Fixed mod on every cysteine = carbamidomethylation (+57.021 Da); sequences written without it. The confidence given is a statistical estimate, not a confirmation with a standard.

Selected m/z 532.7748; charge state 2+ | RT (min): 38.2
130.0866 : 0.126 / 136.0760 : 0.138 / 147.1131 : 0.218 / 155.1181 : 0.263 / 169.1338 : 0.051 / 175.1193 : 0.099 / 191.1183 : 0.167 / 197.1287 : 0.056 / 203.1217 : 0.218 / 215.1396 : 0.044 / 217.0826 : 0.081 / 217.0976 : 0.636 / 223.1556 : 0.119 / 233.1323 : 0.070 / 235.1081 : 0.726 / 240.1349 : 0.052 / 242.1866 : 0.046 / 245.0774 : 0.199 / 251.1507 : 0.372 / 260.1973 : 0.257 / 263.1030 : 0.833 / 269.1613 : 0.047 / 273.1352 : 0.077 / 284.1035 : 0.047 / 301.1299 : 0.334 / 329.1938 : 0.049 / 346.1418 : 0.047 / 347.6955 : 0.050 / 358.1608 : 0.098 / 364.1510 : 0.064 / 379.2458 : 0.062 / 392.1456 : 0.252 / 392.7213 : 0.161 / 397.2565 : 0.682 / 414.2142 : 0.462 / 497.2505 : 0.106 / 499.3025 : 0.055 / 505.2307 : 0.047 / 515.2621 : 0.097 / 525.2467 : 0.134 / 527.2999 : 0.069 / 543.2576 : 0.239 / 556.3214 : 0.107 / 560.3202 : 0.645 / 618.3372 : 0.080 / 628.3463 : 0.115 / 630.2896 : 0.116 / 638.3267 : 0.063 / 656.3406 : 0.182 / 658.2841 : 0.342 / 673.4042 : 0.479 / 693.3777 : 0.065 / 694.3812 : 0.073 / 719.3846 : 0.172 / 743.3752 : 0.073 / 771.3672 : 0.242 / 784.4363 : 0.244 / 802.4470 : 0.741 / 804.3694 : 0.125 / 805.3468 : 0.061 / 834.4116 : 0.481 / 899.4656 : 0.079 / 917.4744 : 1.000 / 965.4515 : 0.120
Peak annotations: 917.47 = y7; 263.10 = b2; 802.45 = y6; 235.11 = a2; 397.26 = y3; 560.32 = y4; 673.40 = y5; 414.21 = internal LYH; 251.15 = internal HL; 301.13 = internal YH; 260.20 = y2; 392.15 = b3; 784.44 = y6-H2O; 543.26 = internal ELYH; 147.11 = y1; 245.08 = internal DE; 392.72 = y6-H2O 2+; 136.08 = immonium Y; 130.09 = y1-NH3; 223.16 = internal HL-CO; 358.16 = internal DEL; 217.08 = internal DE-CO; 899.47 = y7-H2O; 273.14 = internal YH-CO; 527.30 = internal LYHL; 364.15 = a3; 379.25 = y3-H2O; 805.35 = b6; 505.23 = b4; 242.19 = y2-H2O
Peptide call: FDELYHLK, probability 99%
Chemical formula: C51H73N11O14; Calculated mass: 1063.5338 Da; Intensity explained: 66%; From protein: Disks large-associated protein 4 (Dlgap4, B1AZP2); Taxon: Mus musculus; Residues the ladder does not order: none

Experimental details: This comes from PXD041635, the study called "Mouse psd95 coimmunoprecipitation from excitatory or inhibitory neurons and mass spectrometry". The sample was taken from Mus musculus. Recorded for this sample: genotype: PSD95-GFP knock-in, Cre in vGAT inhibitory neurons; neuron type: inhibitory; extract: GFP nanobody pull-down of PSD95 complexes. Proteins were proteolysed with trypsin. Which instrument and fragmentation? LTQ and HCD.